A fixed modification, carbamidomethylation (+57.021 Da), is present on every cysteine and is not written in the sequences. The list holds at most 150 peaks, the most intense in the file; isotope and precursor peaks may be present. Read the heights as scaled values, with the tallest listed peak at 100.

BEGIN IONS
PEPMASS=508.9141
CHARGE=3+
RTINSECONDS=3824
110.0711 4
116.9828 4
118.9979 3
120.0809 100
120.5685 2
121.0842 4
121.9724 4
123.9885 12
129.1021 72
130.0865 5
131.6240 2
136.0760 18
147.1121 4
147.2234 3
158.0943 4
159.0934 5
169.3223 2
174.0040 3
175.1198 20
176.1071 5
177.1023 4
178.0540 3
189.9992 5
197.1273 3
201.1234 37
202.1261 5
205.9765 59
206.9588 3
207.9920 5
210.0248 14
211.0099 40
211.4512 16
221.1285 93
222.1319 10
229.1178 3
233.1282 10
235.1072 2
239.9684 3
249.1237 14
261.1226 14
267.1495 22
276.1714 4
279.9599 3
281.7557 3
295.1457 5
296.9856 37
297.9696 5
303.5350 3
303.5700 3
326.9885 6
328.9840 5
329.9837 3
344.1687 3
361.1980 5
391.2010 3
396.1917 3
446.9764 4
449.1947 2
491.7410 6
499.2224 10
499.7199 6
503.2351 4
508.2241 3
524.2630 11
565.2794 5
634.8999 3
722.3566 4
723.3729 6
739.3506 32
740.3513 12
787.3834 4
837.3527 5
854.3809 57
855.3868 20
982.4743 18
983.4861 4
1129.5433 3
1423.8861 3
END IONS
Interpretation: TFFFKDSQYWR
Confidence in the match: secure, 99%
Mods: none; Formula: C75H97N17O18; Error: +0.5 ppm; Explained intensity: 51%; Measured neutral mass: 1523.720 Da; Order not fixed by the main ion series: T1-F2, S7-Q8
Peak labels: imm. F 120.0809, imm. F+i 121.0842, imm. Y 136.0760, y1-17 158.0943, imm. W 159.0934, y1 175.1198, a2 221.1285, a2+i 222.1319, b2 249.1237, internal-FF-28 267.1495, internal-FK 276.1714, internal-FF 295.1457, y2-17 344.1687, y2 361.1980, internal-FKD 391.2010, b3 396.1917, y7^2 491.7410, p-17^3 503.2351, y3 524.2630, y8^2 565.2794, y5 739.3506, y5+i 740.3513, y6-17 837.3527, y6 854.3809, y6+i 855.3868, y7 982.4743, y7+i 983.4861, y8 1129.5433

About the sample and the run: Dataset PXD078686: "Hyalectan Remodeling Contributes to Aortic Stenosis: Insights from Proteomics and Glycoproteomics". The sample was taken from Homo sapiens. Recorded for this sample: material: aortic valve leaflet; extract: 4 M guanidine hydrochloride extract (core matrisome), deglycosylated. Proteins were digested with trypsin. Fragmentation was carried out by HCD, with Q Exactive HF as the instrument.